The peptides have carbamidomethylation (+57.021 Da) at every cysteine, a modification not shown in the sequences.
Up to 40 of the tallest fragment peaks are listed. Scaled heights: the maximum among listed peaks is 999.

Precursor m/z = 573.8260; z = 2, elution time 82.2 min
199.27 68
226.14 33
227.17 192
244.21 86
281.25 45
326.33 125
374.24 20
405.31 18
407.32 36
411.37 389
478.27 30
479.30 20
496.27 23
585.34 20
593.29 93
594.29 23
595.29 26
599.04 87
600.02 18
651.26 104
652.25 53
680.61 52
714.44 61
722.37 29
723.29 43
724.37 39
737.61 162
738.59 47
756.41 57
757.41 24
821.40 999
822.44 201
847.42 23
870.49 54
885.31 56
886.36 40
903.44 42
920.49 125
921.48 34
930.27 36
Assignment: ILVPEVTM(ox)TK
Chance of being right: 99%
Also possible: none in contention
Modified residues: oxidation on M8
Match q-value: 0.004
Source protein: PLD phosphodiesterase domain-containing protein (B9G79_12495, A0A1Z3NA63)
Position in protein: 384-393
Precursor neutral mass: 1145.637 Da
Marked peaks:
- y7, 821.40
- y7^2+, 411.37
- y7 iso1, 822.44
- b2, 227.17
- y8, 920.49
- b3, 326.33
- b6, 651.26
- a2, 199.27
- b6 iso1, 652.25
- y8-17, 903.44
- y8 iso1, 921.48
- y4-18, 478.27
- y5, 595.29
- y4, 496.27
- b4-18, 405.31

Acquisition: Conditions of this sample: organism: Bdellovibrio bacteriovorus; material: cells; extract: sucrose gradient top fraction (soluble cytosolic proteins); method: LTQ Orbitrap Velos, CID, 120 min stepped gradient. Proteins were cut into peptides with trypsin. The spectra were recorded with CID fragmentation. Expect fragment mass errors of up to 0.5 m/z.